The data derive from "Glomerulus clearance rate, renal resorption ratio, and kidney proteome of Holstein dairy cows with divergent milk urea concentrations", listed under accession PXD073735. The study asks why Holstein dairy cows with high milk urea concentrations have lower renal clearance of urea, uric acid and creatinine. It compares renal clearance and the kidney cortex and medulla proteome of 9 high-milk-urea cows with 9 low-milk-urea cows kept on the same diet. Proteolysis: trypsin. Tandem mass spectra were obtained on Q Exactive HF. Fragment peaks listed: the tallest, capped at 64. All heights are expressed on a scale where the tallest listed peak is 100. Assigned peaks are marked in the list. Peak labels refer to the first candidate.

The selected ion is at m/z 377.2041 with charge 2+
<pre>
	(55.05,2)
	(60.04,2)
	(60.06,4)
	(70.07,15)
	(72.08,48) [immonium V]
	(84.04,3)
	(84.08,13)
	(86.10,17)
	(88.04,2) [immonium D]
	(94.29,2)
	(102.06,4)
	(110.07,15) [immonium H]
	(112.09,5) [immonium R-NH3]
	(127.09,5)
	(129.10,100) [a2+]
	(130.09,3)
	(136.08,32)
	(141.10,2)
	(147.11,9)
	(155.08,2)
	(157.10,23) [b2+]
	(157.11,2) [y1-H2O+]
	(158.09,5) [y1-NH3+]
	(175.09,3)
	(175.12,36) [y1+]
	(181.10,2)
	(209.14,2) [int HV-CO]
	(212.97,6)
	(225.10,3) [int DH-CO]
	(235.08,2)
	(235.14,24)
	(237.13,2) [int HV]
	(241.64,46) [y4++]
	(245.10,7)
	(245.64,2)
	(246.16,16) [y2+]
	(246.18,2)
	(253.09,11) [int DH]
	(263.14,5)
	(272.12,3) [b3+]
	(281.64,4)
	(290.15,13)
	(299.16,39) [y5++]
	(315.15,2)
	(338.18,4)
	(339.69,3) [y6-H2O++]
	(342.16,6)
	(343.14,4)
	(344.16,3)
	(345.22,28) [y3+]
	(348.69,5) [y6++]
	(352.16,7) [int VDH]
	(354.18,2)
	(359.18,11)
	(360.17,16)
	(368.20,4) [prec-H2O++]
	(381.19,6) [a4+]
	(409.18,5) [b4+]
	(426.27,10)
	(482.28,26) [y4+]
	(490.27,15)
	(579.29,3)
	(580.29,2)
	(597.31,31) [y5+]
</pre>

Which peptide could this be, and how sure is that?
#1 GVDHVAR, secure

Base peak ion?
What appears at m/z 129.10 is a2+, namely the first 2 residues (GV), charge 1+, minus CO.

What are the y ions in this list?
y1, y2, y3, y4, y5 and y6.

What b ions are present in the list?
b2, b3 and b4.

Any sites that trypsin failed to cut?
No site was missed.